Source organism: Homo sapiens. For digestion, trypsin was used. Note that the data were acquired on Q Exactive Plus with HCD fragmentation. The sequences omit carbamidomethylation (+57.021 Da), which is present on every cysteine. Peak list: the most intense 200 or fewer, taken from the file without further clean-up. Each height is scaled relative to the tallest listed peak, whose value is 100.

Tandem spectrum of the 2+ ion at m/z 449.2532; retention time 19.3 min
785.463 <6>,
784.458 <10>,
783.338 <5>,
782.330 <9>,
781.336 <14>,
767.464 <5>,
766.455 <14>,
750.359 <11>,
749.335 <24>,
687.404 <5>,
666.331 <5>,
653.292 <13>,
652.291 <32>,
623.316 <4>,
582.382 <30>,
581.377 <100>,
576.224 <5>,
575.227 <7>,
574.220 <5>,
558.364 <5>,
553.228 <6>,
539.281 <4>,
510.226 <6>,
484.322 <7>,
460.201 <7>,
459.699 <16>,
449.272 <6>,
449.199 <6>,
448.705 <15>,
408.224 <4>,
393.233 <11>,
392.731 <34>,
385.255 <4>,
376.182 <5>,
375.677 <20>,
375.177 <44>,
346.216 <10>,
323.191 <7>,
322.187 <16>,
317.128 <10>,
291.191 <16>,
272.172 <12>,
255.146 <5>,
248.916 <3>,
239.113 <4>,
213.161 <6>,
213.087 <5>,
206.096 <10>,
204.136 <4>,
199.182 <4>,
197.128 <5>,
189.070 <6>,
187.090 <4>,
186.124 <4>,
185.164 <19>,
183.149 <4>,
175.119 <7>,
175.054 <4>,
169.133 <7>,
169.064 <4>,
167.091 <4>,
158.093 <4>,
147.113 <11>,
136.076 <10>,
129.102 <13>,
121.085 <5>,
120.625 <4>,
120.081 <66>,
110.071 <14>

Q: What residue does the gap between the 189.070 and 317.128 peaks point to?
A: Peak-to-peak difference 128.058; matches glutamine (Q), residue mass 128.059.

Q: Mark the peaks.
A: 175.12 is y1 | 272.17 is y2 | 385.26 is y3 | 484.32 is y4 | 581.38 is y5 | 291.19 is y5 2+ | 766.46 is y7 | 189.07 is b2 | 317.13 is b3 | 158.09 is y1-NH3 | 255.15 is y2-NH3 | 582.38 is y5 isotope | 767.46 is y7 isotope

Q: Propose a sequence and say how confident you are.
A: MGQPVLPR (0.99)